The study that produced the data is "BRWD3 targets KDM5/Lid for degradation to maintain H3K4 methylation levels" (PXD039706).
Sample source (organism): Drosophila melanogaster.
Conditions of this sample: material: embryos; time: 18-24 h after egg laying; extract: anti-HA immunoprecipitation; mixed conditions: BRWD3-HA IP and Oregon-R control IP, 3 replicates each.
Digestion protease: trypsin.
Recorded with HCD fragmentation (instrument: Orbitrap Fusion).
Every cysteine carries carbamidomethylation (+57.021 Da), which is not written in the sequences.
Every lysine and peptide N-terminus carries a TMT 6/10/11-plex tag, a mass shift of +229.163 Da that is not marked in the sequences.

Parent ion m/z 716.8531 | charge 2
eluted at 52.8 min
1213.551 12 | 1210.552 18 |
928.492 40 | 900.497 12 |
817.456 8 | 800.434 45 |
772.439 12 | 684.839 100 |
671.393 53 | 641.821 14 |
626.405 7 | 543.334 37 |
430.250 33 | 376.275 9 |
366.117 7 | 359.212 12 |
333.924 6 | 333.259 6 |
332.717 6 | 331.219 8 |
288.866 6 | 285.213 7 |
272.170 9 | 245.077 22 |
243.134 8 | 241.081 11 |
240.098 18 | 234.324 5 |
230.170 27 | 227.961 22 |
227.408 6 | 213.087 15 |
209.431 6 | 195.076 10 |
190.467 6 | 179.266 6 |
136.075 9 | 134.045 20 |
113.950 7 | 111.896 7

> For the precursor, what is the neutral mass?
1431.692 Da, calculated as (m/z − 1.00728) × 2.

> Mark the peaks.
134.045 [y1], 359.212 [b1], 430.250 [b2], 543.334 [b3], 671.393 [b4], 800.434 [b5], 928.492 [b6], 245.077 [y2-H2O], 331.219 [a1], 772.439 [a5], 900.497 [a6], 230.170 [whole tag]

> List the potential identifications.
EALQEQLEED - confident, 99%

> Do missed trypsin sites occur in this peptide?
No missed sites.